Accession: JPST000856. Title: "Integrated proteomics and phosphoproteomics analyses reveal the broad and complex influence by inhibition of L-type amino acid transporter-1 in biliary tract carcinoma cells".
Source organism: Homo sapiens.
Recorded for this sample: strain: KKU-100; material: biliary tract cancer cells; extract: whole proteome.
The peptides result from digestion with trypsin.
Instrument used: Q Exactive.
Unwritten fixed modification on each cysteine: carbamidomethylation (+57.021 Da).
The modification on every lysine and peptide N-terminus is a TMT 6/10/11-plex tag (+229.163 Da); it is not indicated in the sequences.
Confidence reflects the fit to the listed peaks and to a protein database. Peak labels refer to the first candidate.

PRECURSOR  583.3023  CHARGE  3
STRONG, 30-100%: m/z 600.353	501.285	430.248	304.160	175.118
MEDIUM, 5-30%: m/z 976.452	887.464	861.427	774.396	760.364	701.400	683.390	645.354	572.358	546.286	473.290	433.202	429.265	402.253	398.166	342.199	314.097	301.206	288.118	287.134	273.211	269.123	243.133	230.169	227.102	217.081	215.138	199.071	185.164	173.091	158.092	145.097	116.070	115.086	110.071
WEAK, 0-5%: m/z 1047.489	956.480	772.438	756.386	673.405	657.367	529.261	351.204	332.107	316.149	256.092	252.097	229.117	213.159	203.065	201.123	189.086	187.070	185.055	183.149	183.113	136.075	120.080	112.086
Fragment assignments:
- immonium R-NH3, 112.09
- TA-CO internal, 145.10
- y1-NH3, 158.09
- TA internal, 173.09
- y1, 175.12
- VT-H2O internal, 183.11
- DS-H2O internal, 185.06
- VL-CO internal, 185.16
- AD internal, 187.07
- SE-CO internal, 189.09
- SE-H2O internal, 199.07
- VT internal, 201.12
- DS internal, 203.07
- VL internal, 213.16
- LE-CO internal, 215.14
- SE internal, 217.08
- EV internal, 229.12
- cleaved tag, 230.17
- LE internal, 243.13
- a1, 273.21
- y2-NH3, 287.13
- TAD internal, 288.12
- b1, 301.21
- y2, 304.16
- DSE-H2O internal, 314.10
- SEV internal, 316.15
- DSE internal, 332.11
- EVL internal, 342.20
- a2, 402.25
- b2, 430.25
- y3, 433.20
- a3, 473.29
- b3, 501.29
- y4-NH3, 529.26
- y4, 546.29
- a4, 572.36
- b4, 600.35
- y5, 645.35
- a5, 673.41
- b5-H2O, 683.39
- b5, 701.40
- y6-H2O, 756.39
- b6, 772.44
- y6, 774.40
- y7, 861.43
- b7, 887.46
- b8-H2O, 956.48
- y8, 976.45
- y9, 1047.49
Interpretation: AEAVTADSEVLEER
ID confidence: 0.99
Mods: only the fixed ones
Precursor mass error: +0.7 ppm
Intensity explained: 89%
From protein: Complex I assembly factor TIMMDC1, mitochondrial (TIMMDC1, Q9NPL8)
Species: Homo sapiens
Specificity: one end was not made by the enzyme